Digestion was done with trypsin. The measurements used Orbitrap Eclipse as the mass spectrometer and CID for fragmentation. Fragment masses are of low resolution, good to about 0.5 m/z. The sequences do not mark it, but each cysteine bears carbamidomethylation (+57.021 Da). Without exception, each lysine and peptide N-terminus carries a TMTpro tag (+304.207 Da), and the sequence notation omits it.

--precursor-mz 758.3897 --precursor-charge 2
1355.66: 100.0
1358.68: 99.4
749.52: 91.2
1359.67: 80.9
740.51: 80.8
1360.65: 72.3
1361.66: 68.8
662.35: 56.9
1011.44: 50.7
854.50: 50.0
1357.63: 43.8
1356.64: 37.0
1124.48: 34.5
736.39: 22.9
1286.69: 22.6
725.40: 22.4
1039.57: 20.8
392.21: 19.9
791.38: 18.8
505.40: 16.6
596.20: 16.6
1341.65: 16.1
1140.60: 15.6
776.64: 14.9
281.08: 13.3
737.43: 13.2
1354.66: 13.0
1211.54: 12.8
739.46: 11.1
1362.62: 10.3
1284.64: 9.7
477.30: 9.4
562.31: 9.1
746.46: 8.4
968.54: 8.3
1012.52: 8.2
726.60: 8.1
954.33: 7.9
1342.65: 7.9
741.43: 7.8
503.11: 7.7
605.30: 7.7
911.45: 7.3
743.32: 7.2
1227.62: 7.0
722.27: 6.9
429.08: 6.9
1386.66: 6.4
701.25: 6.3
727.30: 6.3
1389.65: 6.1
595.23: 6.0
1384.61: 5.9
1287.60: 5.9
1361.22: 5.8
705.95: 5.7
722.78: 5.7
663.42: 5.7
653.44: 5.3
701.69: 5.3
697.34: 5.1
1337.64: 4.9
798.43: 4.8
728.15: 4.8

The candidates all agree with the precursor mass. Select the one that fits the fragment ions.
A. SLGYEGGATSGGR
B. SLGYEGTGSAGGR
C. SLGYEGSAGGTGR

The answer is A, SLGYEGGATSGGR. The counts of b and y ions that match are 19 for A, 17 for B and 15 for C.

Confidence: 0.99
Fragment matches: {"y7": 605.30, "y8 +G": 662.35, "y9 +E": 791.38, "y10 +Y": 954.33, "y11 +G": 1011.44, "y12 +L": 1124.48, "b1 +S": 392.21, "b2 +L": 505.40, "b3 +G": 562.31, "b4 +Y": 725.40, "b5 +E": 854.50, "b6 +G": 911.45, "b7 +G": 968.54, "b8 +A": 1039.57, "b9 +T": 1140.60, "b10 +S": 1227.62, "b11 +G": 1284.64, "b12 +G": 1341.65, "a4": 697.34, "y5 or a2": 477.30, "parent-H2O++": 749.52, "y8 13C": 663.42, "b4 13C": 726.60, "y11 13C": 1012.52, "b12 13C": 1342.65}